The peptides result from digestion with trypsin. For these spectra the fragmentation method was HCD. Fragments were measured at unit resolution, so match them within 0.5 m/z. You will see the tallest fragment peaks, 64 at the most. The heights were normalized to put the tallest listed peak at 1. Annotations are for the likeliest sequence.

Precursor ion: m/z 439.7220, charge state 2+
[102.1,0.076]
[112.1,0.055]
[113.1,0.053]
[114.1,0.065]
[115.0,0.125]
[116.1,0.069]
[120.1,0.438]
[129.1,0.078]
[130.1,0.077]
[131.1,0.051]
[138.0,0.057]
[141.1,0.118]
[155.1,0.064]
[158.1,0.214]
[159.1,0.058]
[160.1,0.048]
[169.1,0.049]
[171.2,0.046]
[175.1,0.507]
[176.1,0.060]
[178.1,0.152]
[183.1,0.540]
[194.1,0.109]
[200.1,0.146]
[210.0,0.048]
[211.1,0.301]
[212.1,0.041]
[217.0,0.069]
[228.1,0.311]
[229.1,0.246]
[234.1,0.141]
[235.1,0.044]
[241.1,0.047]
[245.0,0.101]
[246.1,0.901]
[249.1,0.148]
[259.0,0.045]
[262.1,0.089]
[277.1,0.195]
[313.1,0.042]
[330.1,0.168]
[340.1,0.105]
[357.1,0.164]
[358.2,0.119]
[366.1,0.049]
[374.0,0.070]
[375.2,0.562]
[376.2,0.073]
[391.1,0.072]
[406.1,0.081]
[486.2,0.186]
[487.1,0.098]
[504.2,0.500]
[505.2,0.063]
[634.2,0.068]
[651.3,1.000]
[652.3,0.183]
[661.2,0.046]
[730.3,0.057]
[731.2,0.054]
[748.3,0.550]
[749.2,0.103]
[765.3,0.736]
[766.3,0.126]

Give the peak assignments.
175.1 -> y1 +R; 246.1 -> y2 +A; 504.2 -> y4 +EE; 651.3 -> y5 +F; 765.3 -> y6 +N; 228.1 -> b2 +LN; 158.1 -> y1-NH3; 748.3 -> y6-NH3; 210.0 -> b2-H2O; 211.1 -> b2-NH3; 200.1 -> a2; 357.1 -> b3-H2O or y3-H2O; 375.2 -> y3 or b3; 486.2 -> b4-H2O or y4-H2O; 120.1 -> immonium F; 505.2 -> y4 iso1; 652.3 -> y5 iso1; 749.2 -> y6-NH3 iso1; 766.3 -> y6 iso1

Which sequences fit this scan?
LNFEEAR 0.99

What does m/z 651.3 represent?
The peak at m/z 651.3 belongs to y5, i.e. the last 5 residues (FEEAR), charge 1+.

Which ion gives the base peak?
The peak at m/z 651.3 is assigned to y5, which represents the last 5 residues (FEEAR), charge 1+.

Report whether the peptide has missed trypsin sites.
Zero.